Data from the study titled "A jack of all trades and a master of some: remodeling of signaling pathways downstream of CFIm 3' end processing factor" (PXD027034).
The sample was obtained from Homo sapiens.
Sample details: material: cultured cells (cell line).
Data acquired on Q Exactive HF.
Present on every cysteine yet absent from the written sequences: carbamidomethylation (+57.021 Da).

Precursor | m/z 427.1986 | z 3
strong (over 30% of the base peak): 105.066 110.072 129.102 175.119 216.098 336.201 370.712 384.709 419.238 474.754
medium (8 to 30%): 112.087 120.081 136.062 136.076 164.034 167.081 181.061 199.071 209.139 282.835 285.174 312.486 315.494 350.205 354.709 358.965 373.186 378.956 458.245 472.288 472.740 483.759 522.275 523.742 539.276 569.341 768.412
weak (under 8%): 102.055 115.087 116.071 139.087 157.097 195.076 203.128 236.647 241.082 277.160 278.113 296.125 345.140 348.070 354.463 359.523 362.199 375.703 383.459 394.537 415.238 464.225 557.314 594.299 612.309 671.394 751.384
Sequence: SQEPS(ph)PVGSRR
Probability: 99%
Runners-up: none close
Elemental formula: C48H83N18O21P; Precursor error: +1.7 ppm; Protein match: Protein Aster-A (GRAMD1A, Q96CP6); Precursor neutral mass: 1278.574 Da
Peak assignments: {"102.055": "immonium E", "112.087": "immonium R-17", "175.119": "y1", "199.071": "b2-17", "216.098": "b2", "312.486": "y8^3+", "336.201": "y6^2+", "345.140": "b3", "370.712": "y7-98^2+", "394.537": "precursor-98^3+", "419.238": "y8-98^2+", "458.245": "y4-17", "483.759": "y9-98^2+", "523.742": "y9-18^2+", "557.314": "y5-17", "671.394": "y6"}